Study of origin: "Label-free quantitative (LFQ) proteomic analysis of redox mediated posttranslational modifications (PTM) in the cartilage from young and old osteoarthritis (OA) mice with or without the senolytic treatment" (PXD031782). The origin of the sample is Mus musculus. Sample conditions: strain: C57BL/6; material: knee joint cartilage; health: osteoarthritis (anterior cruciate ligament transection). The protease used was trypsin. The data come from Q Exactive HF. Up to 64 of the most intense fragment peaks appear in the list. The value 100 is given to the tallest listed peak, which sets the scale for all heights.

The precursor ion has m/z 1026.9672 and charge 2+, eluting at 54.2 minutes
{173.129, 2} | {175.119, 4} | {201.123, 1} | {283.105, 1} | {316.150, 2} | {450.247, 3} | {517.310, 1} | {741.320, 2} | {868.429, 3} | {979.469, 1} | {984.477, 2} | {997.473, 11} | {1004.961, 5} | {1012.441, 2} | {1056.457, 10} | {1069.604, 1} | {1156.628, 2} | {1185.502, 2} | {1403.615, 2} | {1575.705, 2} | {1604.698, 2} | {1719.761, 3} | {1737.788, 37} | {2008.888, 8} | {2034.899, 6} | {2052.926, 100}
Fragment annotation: 173.129 is a2, 175.119 is y1, 201.123 is b2, 316.150 is b3, 450.247 is y3, 868.429 is y7, 979.469 is y8-18, 997.473 is y8, 1056.457 is b10, 1185.502 is b11, 1403.615 is b13, 1719.761 is y15-18, 1737.788 is y15, 2052.926 is precursor
Proposed peptide: TVDLSGQAFDEAFAEFQR and a sodium ion in place of a proton (+21.982 Da), position not fixed by the fragments
Estimated probability: 40%
Measured neutral mass: 2051.920 Da